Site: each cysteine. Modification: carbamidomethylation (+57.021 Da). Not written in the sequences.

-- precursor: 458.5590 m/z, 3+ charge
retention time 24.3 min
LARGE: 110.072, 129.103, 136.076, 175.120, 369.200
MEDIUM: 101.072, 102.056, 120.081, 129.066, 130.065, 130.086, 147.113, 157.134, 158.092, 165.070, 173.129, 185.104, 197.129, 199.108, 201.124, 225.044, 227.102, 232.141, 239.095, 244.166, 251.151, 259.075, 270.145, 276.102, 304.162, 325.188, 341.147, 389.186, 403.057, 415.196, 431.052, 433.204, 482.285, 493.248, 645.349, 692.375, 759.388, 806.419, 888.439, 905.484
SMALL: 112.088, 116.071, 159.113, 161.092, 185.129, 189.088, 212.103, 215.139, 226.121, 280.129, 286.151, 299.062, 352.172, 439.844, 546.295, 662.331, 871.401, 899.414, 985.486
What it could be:
1) M(ox)QLPENYLHGR - 99%
Modified residues: oxidation on M1 | Explained intensity: 58% | Bonds covered: 9 of 10
What each peak is:
  101.072 imm. Q
  102.056 imm. E
  110.072 imm. H
  112.088 imm. R-NH3
  136.076 imm. Y
  158.092 y1-NH3
  175.120 y1
  185.104 y3²⁺
  199.108 internal PE-CO
  212.103 b2-CH4SO
  227.102 internal PE
  232.141 y2
  251.151 internal LH
  259.075 b2-NH3
  276.102 b2
  325.188 b3-CH4SO
  341.147 internal PEN
  352.172 y3-NH3
  369.200 y3
  389.186 b3
  482.285 y4
  493.248 y8²⁺
  645.349 y5
  759.388 y6
  871.401 y7-NH3
  888.439 y7
  985.486 y8

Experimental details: Sample source (organism): Homo sapiens. Conditions of this sample: material: ejaculated spermatozoa. The digesting enzyme was trypsin. Acquired with HCD fragmentation.